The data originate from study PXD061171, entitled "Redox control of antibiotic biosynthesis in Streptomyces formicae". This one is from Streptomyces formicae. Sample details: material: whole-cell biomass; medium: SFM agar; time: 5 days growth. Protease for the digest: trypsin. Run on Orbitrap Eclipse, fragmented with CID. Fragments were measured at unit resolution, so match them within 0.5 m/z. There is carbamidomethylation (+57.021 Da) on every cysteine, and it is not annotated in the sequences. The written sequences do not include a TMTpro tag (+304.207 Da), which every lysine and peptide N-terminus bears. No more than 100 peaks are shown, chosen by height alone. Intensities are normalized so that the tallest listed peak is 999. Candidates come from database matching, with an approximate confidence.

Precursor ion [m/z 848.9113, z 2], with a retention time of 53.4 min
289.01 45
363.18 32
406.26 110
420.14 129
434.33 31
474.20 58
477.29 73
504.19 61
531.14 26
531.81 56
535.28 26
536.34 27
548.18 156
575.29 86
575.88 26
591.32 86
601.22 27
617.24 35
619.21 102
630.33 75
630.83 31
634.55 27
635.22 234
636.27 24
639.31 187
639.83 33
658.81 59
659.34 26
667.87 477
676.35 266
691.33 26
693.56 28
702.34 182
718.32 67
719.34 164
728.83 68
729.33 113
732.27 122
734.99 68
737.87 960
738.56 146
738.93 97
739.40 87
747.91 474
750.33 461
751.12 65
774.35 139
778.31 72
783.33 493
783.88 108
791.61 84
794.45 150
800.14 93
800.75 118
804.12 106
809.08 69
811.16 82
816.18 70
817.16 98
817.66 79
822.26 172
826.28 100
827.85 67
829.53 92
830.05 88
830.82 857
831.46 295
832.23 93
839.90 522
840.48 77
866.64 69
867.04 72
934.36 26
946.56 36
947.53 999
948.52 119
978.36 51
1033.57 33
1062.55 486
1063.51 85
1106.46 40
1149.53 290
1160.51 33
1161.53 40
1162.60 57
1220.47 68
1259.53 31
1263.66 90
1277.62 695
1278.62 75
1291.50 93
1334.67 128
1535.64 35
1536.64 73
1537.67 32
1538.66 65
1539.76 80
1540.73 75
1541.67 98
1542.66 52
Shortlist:
  TANQEVDSQGCAL (99%)
PTMs: only the fixed ones
Formula: C62[13C]7H114N18[15N]2O27S
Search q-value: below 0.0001
Protein's organism: Streptomyces formicae
Neutral mass: 1695.808 Da
Interpreted peaks: y3 = 363.18, y4 = 420.14, y5 = 548.18, y6 = 635.22, y7 = 750.33, y9 = 978.36, y10 = 1106.46, y11 = 1220.47, y12 = 1291.50, b1 = 406.26, b2 = 477.29, b3 = 591.32, b4 = 719.34, b6 = 947.53, b7 = 1062.55, b8 = 1149.53, b9 = 1277.62, b10 = 1334.67, y5-NH3 = 531.14, y6-H2O = 617.24, y7-H2O = 732.27, b4-NH3 = 702.34, b5-NH3 = 831.46, b9-H2O = 1259.53, a4 = 691.33, p-H2O 2+ = 839.90, y6 13C = 636.27, b6 13C = 948.52, b7 13C = 1063.51, b9 13C = 1278.62